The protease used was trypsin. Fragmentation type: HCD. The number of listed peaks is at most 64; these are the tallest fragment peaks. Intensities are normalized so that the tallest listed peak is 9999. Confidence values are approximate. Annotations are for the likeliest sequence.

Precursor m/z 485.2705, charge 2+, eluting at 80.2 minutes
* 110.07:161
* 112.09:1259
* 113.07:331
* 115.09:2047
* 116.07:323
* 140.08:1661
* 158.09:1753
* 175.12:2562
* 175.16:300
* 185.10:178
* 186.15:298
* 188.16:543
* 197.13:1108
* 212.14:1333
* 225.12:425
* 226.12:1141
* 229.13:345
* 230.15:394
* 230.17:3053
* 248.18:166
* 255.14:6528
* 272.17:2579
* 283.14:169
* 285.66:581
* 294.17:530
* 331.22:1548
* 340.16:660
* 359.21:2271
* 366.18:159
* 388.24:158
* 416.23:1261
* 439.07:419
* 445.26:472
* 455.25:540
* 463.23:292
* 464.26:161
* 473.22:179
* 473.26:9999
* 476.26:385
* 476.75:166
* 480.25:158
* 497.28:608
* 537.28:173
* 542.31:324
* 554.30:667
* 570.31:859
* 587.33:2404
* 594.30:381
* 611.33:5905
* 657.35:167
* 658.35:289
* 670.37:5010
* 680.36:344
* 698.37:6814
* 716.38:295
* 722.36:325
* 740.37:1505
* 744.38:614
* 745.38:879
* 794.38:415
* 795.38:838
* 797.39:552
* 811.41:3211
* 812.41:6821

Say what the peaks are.
| m/z | ion |
|---|---|
| 112.09 | imm(R-NH3) |
| 158.09 | y1-NH3 |
| 175.12 | y1 |
| 226.12 | int PQ |
| 230.17 | tag ion |
| 255.14 | y2-NH3 |
| 272.17 | y2 |
| 283.14 | int GPQ |
| 331.22 | a1 |
| 340.16 | int GGPQ |
| 359.21 | b1 |
| 388.24 | a2 |
| 416.23 | b2 |
| 445.26 | a3 |
| 455.25 | b3-H2O |
| 473.26 | b3 |
| 476.26 | parent-H2O 2+ |
| 476.75 | parent-NH3 2+ |
| 480.25 | y4-NH3 |
| 497.28 | y4 |
| 537.28 | y5-NH3 |
| 542.31 | a4 |
| 554.30 | y5 |
| 570.31 | b4 |
| 594.30 | y6-NH3 |
| 611.33 | y6 |
| 670.37 | a5 |
| 680.36 | b5-H2O |
| 698.37 | b5 |

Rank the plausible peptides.
(+229.16)-EGGPQPR
Estimated confidence: confident

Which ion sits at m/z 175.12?
Identity of m/z 175.12: y1 - the last residue (R), charge 1+.